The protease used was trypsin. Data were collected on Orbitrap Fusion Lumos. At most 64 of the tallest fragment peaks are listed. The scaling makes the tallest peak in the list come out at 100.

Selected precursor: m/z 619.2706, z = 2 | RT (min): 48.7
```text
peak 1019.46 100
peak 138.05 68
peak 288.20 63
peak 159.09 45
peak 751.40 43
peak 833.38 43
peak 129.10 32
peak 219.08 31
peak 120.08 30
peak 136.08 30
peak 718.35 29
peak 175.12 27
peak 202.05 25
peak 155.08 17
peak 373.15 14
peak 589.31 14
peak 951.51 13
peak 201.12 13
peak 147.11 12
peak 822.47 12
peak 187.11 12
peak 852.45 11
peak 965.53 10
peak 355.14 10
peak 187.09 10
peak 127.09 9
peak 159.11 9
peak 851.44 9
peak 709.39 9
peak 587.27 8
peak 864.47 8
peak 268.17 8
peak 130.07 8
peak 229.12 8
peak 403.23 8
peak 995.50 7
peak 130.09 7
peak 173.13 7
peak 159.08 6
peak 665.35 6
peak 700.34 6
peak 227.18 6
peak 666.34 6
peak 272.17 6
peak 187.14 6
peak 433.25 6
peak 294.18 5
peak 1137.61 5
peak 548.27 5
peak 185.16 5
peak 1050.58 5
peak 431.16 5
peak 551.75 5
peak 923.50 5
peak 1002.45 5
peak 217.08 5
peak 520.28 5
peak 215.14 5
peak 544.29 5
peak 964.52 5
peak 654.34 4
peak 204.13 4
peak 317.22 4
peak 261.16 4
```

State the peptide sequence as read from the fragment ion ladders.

In neutral form, the 2+ precursor at m/z 619.2706 has a mass of 1236.527 Da.

y ladder as read from the C-terminus, with water plus a proton (19.018) as the base:
y1 175.12: +156.10 = R
y2 288.20: +113.08 = L/I
y3 403.23: +115.03 = D
y4 589.31: +186.08 = W
y5 718.35: +129.04 = E
y6 833.38: +115.03 = D
y7 1019.46: +186.08 = W
Intact peptide (MH+) less the final y ion: 218.07 = possibly A + M(+15.99), or M + S

Reading, N- to C-terminus: [218.07 Da]WDEWDLR (unresolved stretches are given as masses). L is written for L/I.

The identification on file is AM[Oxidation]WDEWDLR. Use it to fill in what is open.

AM[Oxidation] weighs 218.073, for the gap of 218.07.
Calculated mass 1236.523 Da; observed 1236.527 Da.

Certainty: almost certain
Fragment annotation: y(1)+ = 175.12, y(2)+ = 288.20, y(3)+ = 403.23, y(4)+ = 589.31, y(5)+ = 718.35, y(6)+ = 833.38, y(7)+ = 1019.46, b(2)+ = 219.08, y(5)-H2O+ = 700.34, b(2)-CH4SO+ = 155.08, p-CH4SO++ = 587.27, internal WDE = 431.16, imm(W) = 159.09